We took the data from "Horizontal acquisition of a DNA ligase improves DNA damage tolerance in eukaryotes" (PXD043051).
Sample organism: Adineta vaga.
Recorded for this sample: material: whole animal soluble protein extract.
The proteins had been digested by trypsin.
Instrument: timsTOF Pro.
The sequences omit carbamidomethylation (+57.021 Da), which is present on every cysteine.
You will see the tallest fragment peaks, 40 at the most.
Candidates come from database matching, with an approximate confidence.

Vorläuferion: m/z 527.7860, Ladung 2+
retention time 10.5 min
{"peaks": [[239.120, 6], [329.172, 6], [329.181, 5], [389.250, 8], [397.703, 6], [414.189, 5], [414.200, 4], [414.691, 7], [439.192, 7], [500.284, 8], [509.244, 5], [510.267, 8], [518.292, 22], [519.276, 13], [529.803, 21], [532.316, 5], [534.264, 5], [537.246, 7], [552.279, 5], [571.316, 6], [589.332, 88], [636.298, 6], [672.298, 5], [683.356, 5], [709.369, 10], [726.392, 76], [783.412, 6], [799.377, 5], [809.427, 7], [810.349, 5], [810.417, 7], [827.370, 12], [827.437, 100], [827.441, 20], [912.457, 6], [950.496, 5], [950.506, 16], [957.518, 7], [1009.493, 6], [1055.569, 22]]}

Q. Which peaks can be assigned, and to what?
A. 389.250 (y3 +LTR) | 518.292 (y4 +E) | 589.332 (y5 +A) | 726.392 (y6 +H) | 827.437 (y7 +T) | 329.181 (b3 +NIT) | 500.284 (y4-H2O) | 571.316 (y5-H2O) | 709.369 (y6-NH3) | 809.427 (y7-H2O) | 810.417 (y7-NH3) | 519.276 (precursor-NH3²⁺) | 439.192 (internal-THAE)

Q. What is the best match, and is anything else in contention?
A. NITHAELTR, probability 99%

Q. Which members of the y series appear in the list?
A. y3, y4, y5, y6 and y7.